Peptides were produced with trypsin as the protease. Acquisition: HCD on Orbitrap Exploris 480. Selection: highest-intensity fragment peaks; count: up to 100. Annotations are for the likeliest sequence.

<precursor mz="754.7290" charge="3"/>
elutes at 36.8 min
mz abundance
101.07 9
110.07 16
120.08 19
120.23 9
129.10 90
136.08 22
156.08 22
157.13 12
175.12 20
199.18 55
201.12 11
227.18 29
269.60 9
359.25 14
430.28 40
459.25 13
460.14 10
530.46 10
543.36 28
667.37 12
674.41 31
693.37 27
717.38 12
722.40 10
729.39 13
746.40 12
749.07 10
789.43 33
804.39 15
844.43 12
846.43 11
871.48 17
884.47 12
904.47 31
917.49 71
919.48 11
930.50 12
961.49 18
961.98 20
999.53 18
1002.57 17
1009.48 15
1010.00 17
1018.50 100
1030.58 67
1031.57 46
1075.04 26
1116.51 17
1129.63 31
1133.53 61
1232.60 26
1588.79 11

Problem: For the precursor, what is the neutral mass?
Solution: Applying (m/z − 1.00728) × 3 yields 2261.165 Da.

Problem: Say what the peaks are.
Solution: 120.08 (Imm-F) | 175.12 (y1) | 199.18 (a2) | 227.18 (b2) | 359.25 (y3) | 430.28 (y4) | 459.25 (b8++) | 543.36 (y5) | 674.41 (y6) | 789.43 (y7) | 844.43 (y15++) | 846.43 (b7) | 904.47 (y8) | 917.49 (b8) | 961.49 (y17++) | 1009.48 (y18-H2O++) | 1010.00 (y18-NH3++) | 1018.50 (y18++) | 1030.58 (b9) | 1075.04 (y19++) | 1116.51 (y10-NH3) | 1129.63 (b10) | 1133.53 (y10) | 1232.60 (y11) | 1588.79 (b14)

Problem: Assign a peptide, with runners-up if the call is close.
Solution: ILNFSRDAIVNDDDMIAALR
Estimated confidence: 0.99

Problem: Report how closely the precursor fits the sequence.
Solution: A theoretical m/z of 754.7231 puts the error at +7.8 ppm.

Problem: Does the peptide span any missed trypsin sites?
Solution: Cleavage was missed after R6, for a total of 1.

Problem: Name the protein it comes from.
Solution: D-3-phosphoglycerate dehydrogenase (DEACI_0272, A0A8S0XAA9), residues 224 to 243.